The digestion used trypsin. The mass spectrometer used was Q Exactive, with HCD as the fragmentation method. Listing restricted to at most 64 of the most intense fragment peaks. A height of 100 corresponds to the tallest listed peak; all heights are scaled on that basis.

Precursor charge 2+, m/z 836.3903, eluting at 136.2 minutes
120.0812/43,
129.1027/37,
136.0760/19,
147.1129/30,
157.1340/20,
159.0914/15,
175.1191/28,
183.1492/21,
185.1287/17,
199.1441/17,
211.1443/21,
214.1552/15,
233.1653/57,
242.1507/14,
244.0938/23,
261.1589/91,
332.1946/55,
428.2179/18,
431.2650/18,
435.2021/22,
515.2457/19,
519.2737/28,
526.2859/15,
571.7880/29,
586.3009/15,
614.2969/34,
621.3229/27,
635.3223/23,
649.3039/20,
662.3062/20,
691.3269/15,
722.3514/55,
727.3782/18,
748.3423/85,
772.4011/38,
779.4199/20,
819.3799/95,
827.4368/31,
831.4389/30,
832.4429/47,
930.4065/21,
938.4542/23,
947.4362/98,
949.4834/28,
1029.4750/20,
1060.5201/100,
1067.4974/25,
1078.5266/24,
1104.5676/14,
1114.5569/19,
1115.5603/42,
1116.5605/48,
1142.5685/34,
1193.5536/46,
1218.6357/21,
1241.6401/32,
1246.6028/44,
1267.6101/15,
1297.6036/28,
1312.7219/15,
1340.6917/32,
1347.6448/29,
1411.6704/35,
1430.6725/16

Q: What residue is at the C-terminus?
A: R, arginine.

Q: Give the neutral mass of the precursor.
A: By the relation M = (m/z − 1.00728) × 2, M is 1670.766 Da.

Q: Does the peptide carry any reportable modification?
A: Yes. What should be reported: oxidation on M4.

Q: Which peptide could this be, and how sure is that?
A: IFAM[+15.9949]DENLSSIMER (confidence 0.99)

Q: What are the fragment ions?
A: 120.08: imm(F); 175.12: y1; 233.17: a2; 261.16: b2; 332.19: b3; 435.20: y3; 635.32: y5; 722.35: y6; 949.48: y8; 1060.52: y9-H2O; 1078.53: y9; 1193.55: y10

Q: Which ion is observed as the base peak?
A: The ion at m/z 1060.5201 is y9-H2O, corresponding to the last 9 residues (ENLSSIMER), charge 1+ after loss of water.

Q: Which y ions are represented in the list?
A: y1, y3, y5, y6, y8, y9 and y10.